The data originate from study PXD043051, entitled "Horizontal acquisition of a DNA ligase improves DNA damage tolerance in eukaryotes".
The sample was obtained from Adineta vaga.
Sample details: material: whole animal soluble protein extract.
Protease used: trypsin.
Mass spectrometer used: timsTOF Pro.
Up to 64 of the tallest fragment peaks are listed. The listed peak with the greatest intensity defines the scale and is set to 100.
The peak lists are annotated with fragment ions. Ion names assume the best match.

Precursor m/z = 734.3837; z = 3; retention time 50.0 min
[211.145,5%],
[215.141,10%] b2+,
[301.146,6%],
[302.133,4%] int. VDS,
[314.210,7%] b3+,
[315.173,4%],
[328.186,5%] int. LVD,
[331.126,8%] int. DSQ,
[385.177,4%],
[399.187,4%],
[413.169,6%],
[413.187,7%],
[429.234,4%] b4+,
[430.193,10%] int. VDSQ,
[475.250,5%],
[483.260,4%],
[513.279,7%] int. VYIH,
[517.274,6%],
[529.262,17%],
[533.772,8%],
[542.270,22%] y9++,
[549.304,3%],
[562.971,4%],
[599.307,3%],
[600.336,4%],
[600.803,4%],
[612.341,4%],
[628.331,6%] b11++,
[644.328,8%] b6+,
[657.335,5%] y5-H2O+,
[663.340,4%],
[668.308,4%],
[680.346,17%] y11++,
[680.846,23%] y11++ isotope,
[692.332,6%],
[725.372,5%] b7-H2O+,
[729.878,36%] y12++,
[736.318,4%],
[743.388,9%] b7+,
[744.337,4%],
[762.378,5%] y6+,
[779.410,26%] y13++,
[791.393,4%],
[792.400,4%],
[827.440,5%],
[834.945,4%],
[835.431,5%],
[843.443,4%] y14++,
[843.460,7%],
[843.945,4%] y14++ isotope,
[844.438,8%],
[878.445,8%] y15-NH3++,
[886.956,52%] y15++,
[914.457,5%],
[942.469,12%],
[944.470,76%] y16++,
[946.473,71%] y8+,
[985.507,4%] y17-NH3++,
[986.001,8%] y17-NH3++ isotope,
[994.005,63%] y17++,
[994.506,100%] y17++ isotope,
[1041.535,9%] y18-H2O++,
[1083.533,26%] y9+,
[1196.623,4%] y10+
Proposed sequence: TLVDSQVVYIHPSSSIYHR 99%
Chemical formula: C99H153N27O30; Mass error: +0.7 ppm; Bonds covered: 11 of 18; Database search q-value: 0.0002; Precursor neutral mass: 2200.129 Da; Residues the ladder does not order: T1-L2, P12-S13, S14-R19